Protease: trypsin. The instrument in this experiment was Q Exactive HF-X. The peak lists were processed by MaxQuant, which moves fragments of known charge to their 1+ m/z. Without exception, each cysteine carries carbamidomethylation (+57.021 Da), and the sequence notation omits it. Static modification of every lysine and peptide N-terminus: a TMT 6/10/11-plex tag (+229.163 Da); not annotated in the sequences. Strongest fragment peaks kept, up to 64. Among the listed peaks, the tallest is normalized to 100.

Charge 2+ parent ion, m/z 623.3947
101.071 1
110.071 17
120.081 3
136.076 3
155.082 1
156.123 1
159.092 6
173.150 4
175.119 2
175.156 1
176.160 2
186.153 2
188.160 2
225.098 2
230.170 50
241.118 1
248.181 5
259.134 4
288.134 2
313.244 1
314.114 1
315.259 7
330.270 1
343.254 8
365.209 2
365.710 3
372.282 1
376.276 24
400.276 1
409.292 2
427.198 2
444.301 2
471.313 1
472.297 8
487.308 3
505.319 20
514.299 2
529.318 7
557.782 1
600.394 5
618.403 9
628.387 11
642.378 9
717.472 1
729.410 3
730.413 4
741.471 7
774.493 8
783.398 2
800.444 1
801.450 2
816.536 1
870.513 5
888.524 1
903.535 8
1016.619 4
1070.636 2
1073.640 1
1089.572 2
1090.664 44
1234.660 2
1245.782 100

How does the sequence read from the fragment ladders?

In neutral form, the 2+ precursor at m/z 623.3947 has a mass of 1244.775 Da.

y ladder, starting at 19.018 for water plus a proton, read from the C-terminus:
y1 376.276: +357.258 = K(+229.16)
y2 505.319: +129.043 = E
y3 618.403: +113.084 = L/I
y4 717.472: +99.069 = V
y5 774.493: +57.021 = G
y6 903.535: +129.042 = E
Delta mass, final y ion to intact peptide (MH+): 342.25 = L/I with the terminal +229.16

b ladder as read from the N-terminus, with a proton (1.007) as the base:
b1 343.254: +342.247 = L/I with the terminal +229.16
b2 472.297: +129.043 = E
b3 529.318: +57.021 = G
b4 628.387: +99.069 = V
b5 741.471: +113.084 = L/I
b6 870.513: +129.042 = E
MH+ less water exceeds the last b ion by 357.26, corresponding to K(+229.16)

The peptide matched here is LEGVIEK; its mass is calculated as 1244.775 Da. Note that the steps do not separate L from I.

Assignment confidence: 0.99
Assigned peaks:
m/z 376.276: y(1)
m/z 505.319: y(2)
m/z 618.403: y(3)
m/z 717.472: y(4)
m/z 774.493: y(5)
m/z 903.535: y(6)
m/z 343.254: b(1)
m/z 472.297: b(2)
m/z 529.318: b(3)
m/z 628.387: b(4)
m/z 741.471: b(5)
m/z 870.513: b(6)
m/z 487.308: y(2)-H2O
m/z 600.394: y(3)-H2O
m/z 315.259: a(1)
m/z 444.301: a(2)
m/z 1245.782: parent
m/z 230.170: tag ion